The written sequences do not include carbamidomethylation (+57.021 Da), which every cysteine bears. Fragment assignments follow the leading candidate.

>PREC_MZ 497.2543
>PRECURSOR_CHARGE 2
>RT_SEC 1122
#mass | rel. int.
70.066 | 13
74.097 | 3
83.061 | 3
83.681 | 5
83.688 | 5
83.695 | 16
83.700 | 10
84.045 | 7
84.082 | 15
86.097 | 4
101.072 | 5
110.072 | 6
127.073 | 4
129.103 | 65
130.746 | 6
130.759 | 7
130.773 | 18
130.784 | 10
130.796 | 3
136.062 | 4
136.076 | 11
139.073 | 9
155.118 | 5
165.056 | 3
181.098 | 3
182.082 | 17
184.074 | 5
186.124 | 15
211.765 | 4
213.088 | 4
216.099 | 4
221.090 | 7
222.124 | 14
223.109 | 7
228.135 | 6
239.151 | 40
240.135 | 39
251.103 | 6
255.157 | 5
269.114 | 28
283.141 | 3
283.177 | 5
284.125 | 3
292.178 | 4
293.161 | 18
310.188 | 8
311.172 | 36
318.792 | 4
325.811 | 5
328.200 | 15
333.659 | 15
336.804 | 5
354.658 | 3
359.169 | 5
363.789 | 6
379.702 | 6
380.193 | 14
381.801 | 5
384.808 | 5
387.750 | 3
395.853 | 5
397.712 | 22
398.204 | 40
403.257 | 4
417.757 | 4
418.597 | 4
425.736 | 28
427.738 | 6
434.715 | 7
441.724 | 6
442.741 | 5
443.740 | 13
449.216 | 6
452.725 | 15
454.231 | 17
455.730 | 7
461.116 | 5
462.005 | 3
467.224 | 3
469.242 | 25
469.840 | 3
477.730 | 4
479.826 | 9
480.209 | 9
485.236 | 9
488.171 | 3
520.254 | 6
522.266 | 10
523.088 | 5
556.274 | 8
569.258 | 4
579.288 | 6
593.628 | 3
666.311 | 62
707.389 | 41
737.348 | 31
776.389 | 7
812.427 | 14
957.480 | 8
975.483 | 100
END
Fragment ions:
- 182.082: y1 +Y
- 269.114: y2 +S
- 454.231: y4 +GK
- 569.258: y5 +D
- 666.311: y6 +P
- 333.659: y6²⁺
- 737.348: y7 +A
- 328.200: b3 +QKA
- 812.427: b8
- 251.103: y2-H2O
- 239.151: b2-H2O
- 240.135: b2-NH3
- 310.188: b3-H2O
- 311.172: b3-NH3
- 522.266: b5-H2O
- 579.288: b6-H2O
- 707.389: b7-H2O
- 397.712: b8-H2O²⁺
- 398.204: b8-NH3²⁺
- 101.072: a1
- 186.124: internal GK
- 213.088: internal PD
- 284.125: internal APD
- 485.236: internal PDGKS
- 70.066: Imm-P
- 84.045: Imm-Q-NH3
- 84.082: Imm-K-NH3
- 136.076: Imm-Y
Peptide matches:
#1 QKAPDGKSY, probability 99%
Precursor error: +1.3 ppm
Bonds covered: 6 of 8
Source protein: NmrA-like family domain-containing protein 1 (NMRAL1, Q9HBL8)
Position in protein: 166-174
Protein's organism: Homo sapiens
Precursor neutral mass: 992.494 Da

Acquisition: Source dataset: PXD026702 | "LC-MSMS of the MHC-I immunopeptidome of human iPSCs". The sample was sourced from Homo sapiens. The sample: strain: Fibro-iPSC; material: cells; treatment: interferon gamma; dose: 40 ng/mL; time: 72 hours; extract: MHC class I immunoprecipitation (W6/32). No digest: the peptides were measured without adding a protease. The data come from Q Exactive HF.